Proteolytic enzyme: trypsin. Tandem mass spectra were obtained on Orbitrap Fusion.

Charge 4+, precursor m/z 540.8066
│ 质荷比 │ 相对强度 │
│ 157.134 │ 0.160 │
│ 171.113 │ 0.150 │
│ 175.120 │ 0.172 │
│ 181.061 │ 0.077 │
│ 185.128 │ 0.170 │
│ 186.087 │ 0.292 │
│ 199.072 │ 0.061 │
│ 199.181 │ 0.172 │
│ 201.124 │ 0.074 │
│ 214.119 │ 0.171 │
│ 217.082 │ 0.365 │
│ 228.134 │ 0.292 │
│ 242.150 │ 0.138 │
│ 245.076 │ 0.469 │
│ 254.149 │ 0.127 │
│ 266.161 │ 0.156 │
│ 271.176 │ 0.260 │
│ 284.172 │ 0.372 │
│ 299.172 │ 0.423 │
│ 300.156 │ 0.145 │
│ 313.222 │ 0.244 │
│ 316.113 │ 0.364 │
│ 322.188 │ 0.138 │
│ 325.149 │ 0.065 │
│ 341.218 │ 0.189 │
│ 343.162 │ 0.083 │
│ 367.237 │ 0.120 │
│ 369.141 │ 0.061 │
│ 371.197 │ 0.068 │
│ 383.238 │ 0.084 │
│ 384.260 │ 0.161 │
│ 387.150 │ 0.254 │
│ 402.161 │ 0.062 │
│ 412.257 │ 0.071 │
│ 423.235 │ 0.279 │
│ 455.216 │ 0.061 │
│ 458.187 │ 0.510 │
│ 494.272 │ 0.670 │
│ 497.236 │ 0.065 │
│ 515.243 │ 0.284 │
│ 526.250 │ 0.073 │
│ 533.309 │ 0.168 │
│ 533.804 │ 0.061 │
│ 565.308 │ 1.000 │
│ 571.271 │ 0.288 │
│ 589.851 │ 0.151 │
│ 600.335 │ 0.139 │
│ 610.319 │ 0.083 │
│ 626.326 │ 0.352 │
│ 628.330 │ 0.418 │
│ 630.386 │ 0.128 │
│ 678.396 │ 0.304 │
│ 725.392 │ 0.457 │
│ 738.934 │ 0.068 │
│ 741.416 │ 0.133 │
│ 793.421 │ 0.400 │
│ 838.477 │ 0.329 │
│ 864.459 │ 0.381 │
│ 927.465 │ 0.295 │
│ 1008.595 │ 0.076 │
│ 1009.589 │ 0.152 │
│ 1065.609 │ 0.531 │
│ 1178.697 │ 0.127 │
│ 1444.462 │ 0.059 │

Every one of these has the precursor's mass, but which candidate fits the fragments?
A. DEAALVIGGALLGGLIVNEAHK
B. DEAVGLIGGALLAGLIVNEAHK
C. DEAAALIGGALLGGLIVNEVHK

Answer: C
Tally of matched b and y ions: 4 for A, 3 for B and 16 for C.

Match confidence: 0.99
Assigned peaks:
  494.272 y4-H2O
  1065.609 y10
  458.187 b5
  245.076 b2
  725.392 y6
  299.172 int IGGA
  284.172 y2
  217.082 a2
  316.113 b3
  626.326 y5
  838.477 y7
  228.134 int IGG
  186.087 int GGA
  571.271 b6
  387.150 b4
  341.218 int LIGG
  214.119 int AAA
  533.309 y10²⁺
  266.161 y2-H2O
  589.851 y11²⁺
  242.150 int GAL
  1178.697 y11
  383.238 y3
  343.162 int VNE
  1008.595 y9
  738.934 y15²⁺
  325.149 int VNE-H2O
  369.141 b4-H2O